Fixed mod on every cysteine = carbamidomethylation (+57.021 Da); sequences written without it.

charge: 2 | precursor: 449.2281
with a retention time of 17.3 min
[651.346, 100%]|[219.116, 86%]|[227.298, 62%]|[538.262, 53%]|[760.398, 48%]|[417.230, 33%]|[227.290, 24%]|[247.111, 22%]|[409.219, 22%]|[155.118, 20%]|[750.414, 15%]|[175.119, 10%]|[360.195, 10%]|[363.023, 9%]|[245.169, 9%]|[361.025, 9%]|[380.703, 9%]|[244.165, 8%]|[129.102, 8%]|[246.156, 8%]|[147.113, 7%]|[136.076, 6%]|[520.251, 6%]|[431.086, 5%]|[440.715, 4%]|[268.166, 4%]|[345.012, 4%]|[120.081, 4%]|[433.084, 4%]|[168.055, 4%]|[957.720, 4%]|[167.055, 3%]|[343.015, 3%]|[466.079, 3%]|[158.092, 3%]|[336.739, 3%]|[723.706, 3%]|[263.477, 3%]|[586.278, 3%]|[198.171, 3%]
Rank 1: M[Oxidation]VIEYAR
Reliability: 0.99
Could also be: none found
Mods: oxidation on M1 | Observed mass: 896.442 Da
Identified fragments: 175.119 -> y1; 246.156 -> y2; 409.219 -> y3; 538.262 -> y4; 651.346 -> y5; 750.414 -> y6; 247.111 -> b2; 360.195 -> b3; 158.092 -> y1-17; 520.251 -> y4-18; 219.116 -> a2; 417.230 -> precursor-64(2+); 440.715 -> precursor-17(2+); 136.076 -> immonium Y

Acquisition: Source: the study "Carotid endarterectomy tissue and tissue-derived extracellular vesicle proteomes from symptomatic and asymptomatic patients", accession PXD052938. The analysed material came from Homo sapiens. For digestion, trypsin was used. Setup: Orbitrap Exploris 480, HCD.